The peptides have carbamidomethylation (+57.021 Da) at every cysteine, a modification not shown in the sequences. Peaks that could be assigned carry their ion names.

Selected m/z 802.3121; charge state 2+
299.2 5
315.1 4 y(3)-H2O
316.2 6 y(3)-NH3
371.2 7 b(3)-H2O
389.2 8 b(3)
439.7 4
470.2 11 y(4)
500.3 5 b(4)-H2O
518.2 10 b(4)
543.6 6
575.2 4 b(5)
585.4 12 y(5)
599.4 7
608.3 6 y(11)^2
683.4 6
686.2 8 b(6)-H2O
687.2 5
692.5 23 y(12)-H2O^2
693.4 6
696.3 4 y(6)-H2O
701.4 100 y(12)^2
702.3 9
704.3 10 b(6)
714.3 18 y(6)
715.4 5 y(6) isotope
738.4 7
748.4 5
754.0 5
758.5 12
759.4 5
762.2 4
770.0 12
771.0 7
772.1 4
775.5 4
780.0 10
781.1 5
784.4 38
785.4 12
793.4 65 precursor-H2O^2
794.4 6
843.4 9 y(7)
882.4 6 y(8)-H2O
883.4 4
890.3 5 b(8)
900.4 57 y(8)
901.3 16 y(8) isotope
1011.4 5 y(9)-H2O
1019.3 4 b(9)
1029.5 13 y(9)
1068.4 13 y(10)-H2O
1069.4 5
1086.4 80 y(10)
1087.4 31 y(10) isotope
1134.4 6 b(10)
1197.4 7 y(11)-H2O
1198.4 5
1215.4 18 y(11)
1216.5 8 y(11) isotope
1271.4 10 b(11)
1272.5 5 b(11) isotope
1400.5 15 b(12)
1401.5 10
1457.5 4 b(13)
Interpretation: SDWEGEGEEDHEGK (confident)
PTMs: none; Error: +1.6 ppm; Explained intensity: 75%; Backbone bonds with an ion: 12 of 13; Stretches of unproven order: S1-D2

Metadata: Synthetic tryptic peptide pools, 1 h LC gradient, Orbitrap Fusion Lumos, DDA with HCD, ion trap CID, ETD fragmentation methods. The sample: run type: standard; material: synthetic tryptic peptide pool. Acquired with CID fragmentation. Fragment tolerance: 0.5 m/z. These are synthetic peptides, not a digest.